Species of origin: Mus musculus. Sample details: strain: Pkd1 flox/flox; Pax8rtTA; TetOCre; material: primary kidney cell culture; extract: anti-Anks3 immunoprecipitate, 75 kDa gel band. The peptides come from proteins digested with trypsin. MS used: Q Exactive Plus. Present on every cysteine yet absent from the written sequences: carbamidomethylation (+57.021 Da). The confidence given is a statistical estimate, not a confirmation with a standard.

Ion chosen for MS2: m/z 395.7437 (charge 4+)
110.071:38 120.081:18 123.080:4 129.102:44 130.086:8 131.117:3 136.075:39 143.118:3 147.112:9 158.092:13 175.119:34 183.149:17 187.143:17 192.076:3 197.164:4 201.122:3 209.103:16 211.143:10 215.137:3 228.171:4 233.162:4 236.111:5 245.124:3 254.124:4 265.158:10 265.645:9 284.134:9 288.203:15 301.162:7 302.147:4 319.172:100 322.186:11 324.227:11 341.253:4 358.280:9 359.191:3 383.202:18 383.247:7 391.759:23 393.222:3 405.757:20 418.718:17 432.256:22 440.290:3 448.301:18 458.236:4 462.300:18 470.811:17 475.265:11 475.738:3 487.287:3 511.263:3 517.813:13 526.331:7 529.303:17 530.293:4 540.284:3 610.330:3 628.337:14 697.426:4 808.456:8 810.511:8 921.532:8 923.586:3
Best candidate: KTEKPLILQPLGSR
Confidence: 0.99
Formula: C71H126N20O20
Precursor error: -0.0 ppm
Share of listed intensity explained: 39%
Bonds covered: 9 of 13
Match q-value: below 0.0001
Protein: CD2-associated protein (Cd2ap, Q9JLQ0)
Order not shown by the fragments: K1-E3, P5-L6, G12-S13
Fragment ions:
158.092	y1-NH3
175.119	y1
245.124	y2-NH3
265.158	y5^2
301.162	y3-H2O
302.147	y3-NH3
319.172	y3
324.227	int. PLI
359.191	b3
405.757	b7^2
432.256	y4
462.300	b8^2
487.287	b4
517.813	b9-NH3^2
526.331	b9^2
529.303	y5
697.426	b6
810.511	b7
923.586	b8